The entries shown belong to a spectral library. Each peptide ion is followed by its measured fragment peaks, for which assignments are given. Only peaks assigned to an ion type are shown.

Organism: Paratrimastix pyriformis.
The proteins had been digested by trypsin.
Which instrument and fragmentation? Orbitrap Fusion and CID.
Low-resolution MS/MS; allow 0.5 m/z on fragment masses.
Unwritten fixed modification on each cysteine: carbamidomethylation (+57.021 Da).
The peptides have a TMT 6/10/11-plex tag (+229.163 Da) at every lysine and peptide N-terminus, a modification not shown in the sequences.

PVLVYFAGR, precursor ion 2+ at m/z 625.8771
286.22 / 131 y3-NH3
398.28 / 265 a2
426.28 / 590 b2
450.32 / 151 y4
511.29 / 159 a3
521.20 / 140 b3-H2O
539.43 / 908 b3
596.16 / 115 y5-NH3
613.41 / 730 y5
616.95 / 532 p-H2O++
638.33 / 930 b4
712.27 / 564 y6
801.43 / 999 b5
825.43 / 770 y7
920.61 / 119 a6
924.46 / 360 y8
948.58 / 560 b6
1019.67 / 468 b7
1076.71 / 359 b8
Certainty: secure, 99%